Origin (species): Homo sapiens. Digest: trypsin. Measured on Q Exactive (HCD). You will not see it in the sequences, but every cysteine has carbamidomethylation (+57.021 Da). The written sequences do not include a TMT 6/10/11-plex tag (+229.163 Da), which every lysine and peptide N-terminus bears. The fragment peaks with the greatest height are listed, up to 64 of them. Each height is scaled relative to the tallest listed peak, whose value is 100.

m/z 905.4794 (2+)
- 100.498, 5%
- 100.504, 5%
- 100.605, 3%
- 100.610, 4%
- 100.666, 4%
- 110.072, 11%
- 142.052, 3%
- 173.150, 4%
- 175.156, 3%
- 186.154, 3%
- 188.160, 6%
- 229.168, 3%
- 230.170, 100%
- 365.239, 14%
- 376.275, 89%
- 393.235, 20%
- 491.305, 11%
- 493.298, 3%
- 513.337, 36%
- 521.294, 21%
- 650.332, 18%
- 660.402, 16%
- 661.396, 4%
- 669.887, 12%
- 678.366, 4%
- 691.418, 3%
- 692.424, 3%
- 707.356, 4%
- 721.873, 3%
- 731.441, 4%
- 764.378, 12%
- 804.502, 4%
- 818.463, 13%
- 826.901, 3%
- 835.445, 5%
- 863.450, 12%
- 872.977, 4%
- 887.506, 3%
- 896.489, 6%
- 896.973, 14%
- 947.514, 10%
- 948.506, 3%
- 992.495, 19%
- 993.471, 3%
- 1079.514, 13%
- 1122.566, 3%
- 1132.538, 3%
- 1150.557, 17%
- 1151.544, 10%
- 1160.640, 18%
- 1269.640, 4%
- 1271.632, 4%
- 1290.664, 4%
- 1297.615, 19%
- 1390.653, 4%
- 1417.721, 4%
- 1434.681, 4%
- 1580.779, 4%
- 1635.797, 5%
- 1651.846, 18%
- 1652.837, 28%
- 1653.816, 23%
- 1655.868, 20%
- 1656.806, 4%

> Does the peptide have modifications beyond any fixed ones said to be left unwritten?
No, there is none to report.

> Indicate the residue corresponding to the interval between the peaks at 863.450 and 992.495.
A difference of 129.045 is observed; it matches glutamate (E), residue mass 129.043.

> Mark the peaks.
y1: 376.275
y2: 513.337
y3: 660.402
y4: 731.441
y5: 818.463
y6: 947.514
y9: 1160.640
y11: 1417.721
b1: 393.235
b2: 521.294
b3: 650.332
b4: 707.356
b5: 764.378
b6: 863.450
b7: 992.495
b8: 1079.514
b9: 1150.557
b10: 1297.615
b11: 1434.681
b9-H2O: 1132.538
a1: 365.239
a2: 493.298
a6: 835.445
a9: 1122.566
p-H2O²⁺: 896.489
p-NH3²⁺: 896.973
imm(H): 110.072
cleaved tag: 230.170

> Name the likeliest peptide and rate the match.
1. YQEGGVESAFHK - 0.99

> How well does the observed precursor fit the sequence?
Referenced to the computed m/z of 905.4804, the error is -1.1 ppm.

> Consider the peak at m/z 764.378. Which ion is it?
The ion b5 accounts for m/z 764.378: the first 5 residues (YQEGG), charge 1+.

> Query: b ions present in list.
b1, b2, b3, b4, b5, b6, b7, b8, b9, b10 and b11.

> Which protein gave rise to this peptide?
Macrophage-capping protein (CAPG, P40121), residues 116 to 127.